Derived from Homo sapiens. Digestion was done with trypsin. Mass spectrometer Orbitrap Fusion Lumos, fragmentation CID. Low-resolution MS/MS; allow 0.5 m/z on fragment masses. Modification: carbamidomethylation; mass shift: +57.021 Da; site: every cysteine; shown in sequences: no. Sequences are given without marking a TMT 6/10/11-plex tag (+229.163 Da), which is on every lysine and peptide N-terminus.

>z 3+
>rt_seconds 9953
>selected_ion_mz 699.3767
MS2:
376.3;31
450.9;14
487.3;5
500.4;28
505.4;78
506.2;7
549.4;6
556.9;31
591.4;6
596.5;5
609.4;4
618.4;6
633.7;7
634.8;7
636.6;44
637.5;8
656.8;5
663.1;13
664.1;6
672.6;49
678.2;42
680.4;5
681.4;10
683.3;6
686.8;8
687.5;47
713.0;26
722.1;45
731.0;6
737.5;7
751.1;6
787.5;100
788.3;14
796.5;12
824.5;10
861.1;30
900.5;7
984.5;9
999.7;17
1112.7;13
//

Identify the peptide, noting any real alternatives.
{"TEQLQAVLCSTMEK": "99%"}

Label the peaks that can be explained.
  376.3 y1
  450.9 b6^2
  487.3 y2-18
  500.4 b7^2
  505.4 y2
  506.2 y2 M+1
  549.4 y7^2
  556.9 b8^2
  618.4 y3-18
  636.6 y3 or b9^2
  680.4 b10^2
  722.1 b11-18^2
  731.0 b11^2
  737.5 y4
  787.5 b12-18^2
  796.5 b12^2
  824.5 y5
  861.1 b13^2
  900.5 b6
  984.5 y6
  999.7 b7
  1112.7 b8

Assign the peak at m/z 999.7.
At m/z 999.7 the ion is b7, which denotes the first 7 residues (TEQLQAV), charge 1+.

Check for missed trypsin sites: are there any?
No, none.

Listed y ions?
y1, y2, y4, y5, y6 and y7.

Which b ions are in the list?
b6, b7, b8, b10, b11, b12 and b13.